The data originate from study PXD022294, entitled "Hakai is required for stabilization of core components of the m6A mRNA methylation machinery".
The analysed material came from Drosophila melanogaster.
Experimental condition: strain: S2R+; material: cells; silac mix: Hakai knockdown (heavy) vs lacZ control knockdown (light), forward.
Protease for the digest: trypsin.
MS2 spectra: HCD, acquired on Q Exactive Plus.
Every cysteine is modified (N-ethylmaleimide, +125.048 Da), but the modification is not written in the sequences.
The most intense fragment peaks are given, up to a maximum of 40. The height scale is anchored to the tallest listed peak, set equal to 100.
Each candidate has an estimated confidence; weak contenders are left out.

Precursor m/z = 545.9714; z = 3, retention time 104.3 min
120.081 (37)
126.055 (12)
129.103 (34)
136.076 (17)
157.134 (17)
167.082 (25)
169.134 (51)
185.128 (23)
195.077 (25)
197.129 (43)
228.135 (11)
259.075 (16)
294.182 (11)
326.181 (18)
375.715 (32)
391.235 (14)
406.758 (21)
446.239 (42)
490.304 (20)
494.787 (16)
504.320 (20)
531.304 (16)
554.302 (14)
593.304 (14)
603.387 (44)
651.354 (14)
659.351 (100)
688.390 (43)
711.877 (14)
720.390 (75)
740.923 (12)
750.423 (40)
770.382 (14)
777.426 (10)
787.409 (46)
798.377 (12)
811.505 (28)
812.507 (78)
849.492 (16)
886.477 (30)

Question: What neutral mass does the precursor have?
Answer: 1634.892 Da. Working: subtract the proton mass 1.00728 from the m/z, then multiply by 3.

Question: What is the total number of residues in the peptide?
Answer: The peptide is 14 residues long.

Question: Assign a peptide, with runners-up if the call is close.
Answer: VPPPVIM[+15.9949]VQNVNFR[+10.0083] 95%

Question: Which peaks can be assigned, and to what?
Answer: 185.128 [y_1], 446.239 [y_3], 659.351 [y_5], 787.409 [y_6], 886.477 [y_7], 720.390 [y_12++], 197.129 [b_2], 294.182 [b_3], 391.235 [b_4], 490.304 [b_5], 603.387 [b_6], 750.423 [b_7], 849.492 [b_8], 770.382 [y_6-NH3], 688.390 [y_12-CH4SO++], 711.877 [y_12-NH3++], 169.134 [a_2], 228.135 [internal-VQ], 504.320 [internal-PPPVI], 554.302 [internal-PPVIM[+15.9949]], 651.354 [internal-PPPVIM[+15.9949]], 120.081 [imm F]

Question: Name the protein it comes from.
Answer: ATP-binding cassette sub-family F member 2 (Dmel\CG9281, Q9VXR5), residues 381 to 394; number of other genes with the same peptide: 1.

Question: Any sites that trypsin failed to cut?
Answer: Missed sites: 0.